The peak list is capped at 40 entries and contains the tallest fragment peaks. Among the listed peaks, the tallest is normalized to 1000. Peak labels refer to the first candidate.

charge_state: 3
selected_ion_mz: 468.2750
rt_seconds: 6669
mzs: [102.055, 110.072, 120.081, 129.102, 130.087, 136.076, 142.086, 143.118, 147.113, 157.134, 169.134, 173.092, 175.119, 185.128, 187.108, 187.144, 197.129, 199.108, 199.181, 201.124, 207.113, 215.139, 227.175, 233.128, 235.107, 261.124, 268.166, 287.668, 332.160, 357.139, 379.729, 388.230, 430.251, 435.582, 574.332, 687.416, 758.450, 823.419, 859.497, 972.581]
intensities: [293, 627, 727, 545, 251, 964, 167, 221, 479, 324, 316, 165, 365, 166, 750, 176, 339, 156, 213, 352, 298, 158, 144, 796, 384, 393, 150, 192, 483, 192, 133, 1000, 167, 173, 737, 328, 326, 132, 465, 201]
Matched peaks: y1 = 175.119 | y4 = 388.230 | y5 = 574.332 | y5++ = 287.668 | y6 = 687.416 | y7 = 758.450 | y7++ = 379.729 | y8 = 859.497 | y8++ = 430.251 | y9 = 972.581 | b2 = 197.129 | a2 = 169.134 | int PYA = 332.160 | imm Y = 136.076
Proposed peptide: VPYALTAIK(cm)GVGR
Probability correct: 75%

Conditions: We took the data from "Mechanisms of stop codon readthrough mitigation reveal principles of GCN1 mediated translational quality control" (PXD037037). The study covers Caenorhabditis elegans and Homo sapiens. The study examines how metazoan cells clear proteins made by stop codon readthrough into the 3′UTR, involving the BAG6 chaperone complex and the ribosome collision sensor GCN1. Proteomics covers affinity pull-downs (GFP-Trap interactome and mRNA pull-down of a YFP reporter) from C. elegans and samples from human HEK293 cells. Cleaved with trypsin. MS instrument: Q Exactive HF | fragmentation: HCD.